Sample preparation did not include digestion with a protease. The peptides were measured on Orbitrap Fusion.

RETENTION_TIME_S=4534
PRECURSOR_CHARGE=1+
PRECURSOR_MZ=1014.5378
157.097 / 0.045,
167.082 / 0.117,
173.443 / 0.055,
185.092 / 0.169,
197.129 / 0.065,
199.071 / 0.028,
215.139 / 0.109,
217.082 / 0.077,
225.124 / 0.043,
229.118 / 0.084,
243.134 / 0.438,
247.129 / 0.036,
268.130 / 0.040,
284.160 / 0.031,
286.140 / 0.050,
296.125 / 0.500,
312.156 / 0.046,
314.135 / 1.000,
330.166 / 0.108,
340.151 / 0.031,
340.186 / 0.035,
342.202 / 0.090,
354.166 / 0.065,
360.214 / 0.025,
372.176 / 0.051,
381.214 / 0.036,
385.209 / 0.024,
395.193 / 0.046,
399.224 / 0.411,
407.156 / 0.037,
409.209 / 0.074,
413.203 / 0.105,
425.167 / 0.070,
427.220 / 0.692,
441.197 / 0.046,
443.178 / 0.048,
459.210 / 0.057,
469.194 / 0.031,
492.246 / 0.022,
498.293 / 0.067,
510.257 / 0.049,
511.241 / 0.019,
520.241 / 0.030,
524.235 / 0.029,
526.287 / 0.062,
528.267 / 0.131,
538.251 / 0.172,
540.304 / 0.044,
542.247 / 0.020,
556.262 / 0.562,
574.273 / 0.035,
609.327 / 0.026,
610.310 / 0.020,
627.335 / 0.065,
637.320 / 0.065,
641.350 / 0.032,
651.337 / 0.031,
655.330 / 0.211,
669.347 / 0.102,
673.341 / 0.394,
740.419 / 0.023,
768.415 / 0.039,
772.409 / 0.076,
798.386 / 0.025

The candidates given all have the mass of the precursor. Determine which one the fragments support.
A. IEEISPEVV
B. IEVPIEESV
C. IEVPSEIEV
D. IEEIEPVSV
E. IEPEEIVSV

Option C. Matched b and y ion counts: 5 for A, 4 for B, 9 for C, 3 for D and 3 for E.

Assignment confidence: fairly confident
Peak identities: y2 247.129; y3 360.214; y6 673.341; y7 772.409; b2 243.134; b3 342.202; b5 526.287; b6 655.330; b7 768.415; y2-H2O 229.118; b6-H2O 637.320; a2 215.139; a5 498.293; a6 627.335; a7 740.419; int(VPS) 284.160; int(PSE-H2O) 296.125; int(SEI-H2O) 312.156; int(PSE) 314.135; int(SEI) 330.166; int(EIE-H2O) 354.166; int(EIE) 372.176; int(EVPS) 413.203; int(PSEI) 427.220; int(SEIE) 459.210; int(PSEIE) 556.262